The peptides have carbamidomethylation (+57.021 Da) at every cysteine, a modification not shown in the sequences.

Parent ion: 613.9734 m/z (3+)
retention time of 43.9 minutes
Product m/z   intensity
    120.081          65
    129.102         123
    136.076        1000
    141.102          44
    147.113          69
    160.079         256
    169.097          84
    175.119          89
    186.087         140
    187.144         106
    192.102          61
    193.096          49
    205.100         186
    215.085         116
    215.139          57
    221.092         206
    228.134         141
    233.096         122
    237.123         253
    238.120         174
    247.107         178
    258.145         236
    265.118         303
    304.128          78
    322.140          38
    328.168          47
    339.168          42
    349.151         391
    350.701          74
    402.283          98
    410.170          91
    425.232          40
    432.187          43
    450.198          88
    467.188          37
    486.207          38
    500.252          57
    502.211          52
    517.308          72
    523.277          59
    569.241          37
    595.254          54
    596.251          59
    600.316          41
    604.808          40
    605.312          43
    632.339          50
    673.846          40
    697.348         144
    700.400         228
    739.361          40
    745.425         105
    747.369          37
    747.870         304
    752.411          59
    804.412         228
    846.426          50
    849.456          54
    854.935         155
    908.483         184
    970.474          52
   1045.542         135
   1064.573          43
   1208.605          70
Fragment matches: y1 +R at 175.119 | y3 +KV at 402.283 | y4 +D at 517.308 | y5 +D at 632.339 | y6 +L at 745.425 | y7 +Y at 908.483 | y8 +H at 1045.542 | y8^2 at 523.277 | y9 +Y at 1208.605 | y9^2 at 604.808 | y11^2 +GQ at 697.348 | y12^2 +T at 747.870 | y13^2 +L at 804.412 | y14^2 +T at 854.935 | b2 +MT at 233.096 | y12-NH3^2 at 739.361 | y14-NH3^2 at 846.426 | b2-H2O at 215.085 | b3-H2O at 328.168 | a2 at 205.100 | internal-GQ at 186.087 | internal-TL-CO at 187.144 | internal-TL at 215.139 | internal-GQY at 349.151 | internal-TGQY at 450.198 | internal-GQYH at 486.207 | immonium Y at 136.076 | y9^2 iso1 at 605.312
Rank 1: MTLTGQYHYLDDKVR (confidence 99%)
Monoisotopic mass: 1838.8985 Da

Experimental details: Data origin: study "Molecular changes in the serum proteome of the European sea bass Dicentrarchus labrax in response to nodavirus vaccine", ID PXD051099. Source organism: Dicentrarchus labrax. Conditions of this sample: material: blood serum. The proteins underwent trypsin digestion. Data were collected on Orbitrap Exploris 480.